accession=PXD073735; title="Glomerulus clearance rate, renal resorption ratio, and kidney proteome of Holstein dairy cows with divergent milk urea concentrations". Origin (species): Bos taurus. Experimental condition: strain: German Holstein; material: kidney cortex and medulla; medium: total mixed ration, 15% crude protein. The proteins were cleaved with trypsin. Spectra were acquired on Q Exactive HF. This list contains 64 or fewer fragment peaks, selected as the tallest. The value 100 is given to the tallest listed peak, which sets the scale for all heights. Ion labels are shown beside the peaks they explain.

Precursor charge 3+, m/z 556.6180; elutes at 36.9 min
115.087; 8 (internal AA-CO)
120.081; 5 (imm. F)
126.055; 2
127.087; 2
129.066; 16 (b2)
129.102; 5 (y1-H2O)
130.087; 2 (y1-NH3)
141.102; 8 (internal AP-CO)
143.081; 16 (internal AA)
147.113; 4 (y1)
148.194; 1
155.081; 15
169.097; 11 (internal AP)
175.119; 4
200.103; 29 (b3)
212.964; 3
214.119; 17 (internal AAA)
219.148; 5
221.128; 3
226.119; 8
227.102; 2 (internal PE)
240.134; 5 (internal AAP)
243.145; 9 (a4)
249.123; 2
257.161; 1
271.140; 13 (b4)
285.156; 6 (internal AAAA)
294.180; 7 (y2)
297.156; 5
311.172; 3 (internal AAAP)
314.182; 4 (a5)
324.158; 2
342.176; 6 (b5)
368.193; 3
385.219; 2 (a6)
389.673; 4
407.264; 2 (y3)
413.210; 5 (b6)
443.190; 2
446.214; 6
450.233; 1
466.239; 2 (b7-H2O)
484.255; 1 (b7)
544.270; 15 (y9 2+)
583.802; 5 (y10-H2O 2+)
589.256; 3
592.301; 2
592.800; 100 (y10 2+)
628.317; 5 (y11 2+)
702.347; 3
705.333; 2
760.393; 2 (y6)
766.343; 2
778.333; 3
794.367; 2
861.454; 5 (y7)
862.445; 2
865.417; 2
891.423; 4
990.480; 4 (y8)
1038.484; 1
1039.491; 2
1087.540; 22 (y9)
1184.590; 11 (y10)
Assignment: GAAAAAAPPETSEHLFK (very high, 99%)
PTMs: none | Formula: C74H114N20O24 | Monoisotopic mass: 1666.8315 Da | Matched intensity: 78% | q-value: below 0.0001 | Observed mass: 1666.832 Da